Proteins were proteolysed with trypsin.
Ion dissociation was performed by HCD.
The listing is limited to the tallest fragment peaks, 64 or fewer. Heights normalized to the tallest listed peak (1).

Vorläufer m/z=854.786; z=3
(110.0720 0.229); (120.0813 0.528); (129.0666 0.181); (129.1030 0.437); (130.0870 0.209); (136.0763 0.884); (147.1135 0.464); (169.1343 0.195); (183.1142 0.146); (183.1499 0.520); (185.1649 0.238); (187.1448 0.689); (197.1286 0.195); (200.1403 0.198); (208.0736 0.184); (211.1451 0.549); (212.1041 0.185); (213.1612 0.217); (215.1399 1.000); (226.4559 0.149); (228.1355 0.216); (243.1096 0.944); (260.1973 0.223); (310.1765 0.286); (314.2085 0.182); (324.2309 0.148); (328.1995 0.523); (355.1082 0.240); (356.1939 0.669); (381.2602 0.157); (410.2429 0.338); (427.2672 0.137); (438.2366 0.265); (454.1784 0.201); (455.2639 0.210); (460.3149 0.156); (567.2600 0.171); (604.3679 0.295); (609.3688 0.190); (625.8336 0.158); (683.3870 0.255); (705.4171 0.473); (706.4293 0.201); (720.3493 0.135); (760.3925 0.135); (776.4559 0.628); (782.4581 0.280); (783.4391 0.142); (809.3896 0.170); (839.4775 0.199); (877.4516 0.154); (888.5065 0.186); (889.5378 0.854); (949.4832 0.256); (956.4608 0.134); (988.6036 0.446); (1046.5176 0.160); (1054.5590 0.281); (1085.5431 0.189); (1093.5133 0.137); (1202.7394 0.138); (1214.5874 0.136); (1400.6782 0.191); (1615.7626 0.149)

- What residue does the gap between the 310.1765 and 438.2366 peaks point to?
  gap=128.0601; residue=glutamine (Q); residue mass=128.0586

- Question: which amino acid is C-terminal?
  K (lysine).

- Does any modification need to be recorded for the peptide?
  No modification to report.

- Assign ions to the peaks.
  y1 (147.1135), y2 (310.1765), y3 (438.2366), y6 (877.4516), y8 (1085.5431), y9 (1214.5874), y10 (1400.6782), y15 2+ (949.4832), y17 2+ (1054.5590), b2 (129.0666), b3 (243.1096), b4 (356.1939), b5 (455.2639), y1-H2O (129.1030), y1-NH3 (130.0870), a4 (328.1995), a5 (427.2672), int(PLL) (324.2309), imm H (110.0720), imm Y (136.0763)

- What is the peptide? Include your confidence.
  GANLVPLLGIDVWEHAYYLQYK
P(correct): 99%
Runners-up: none found

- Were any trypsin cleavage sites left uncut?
  No.

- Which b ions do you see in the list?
  b2, b3, b4 and b5.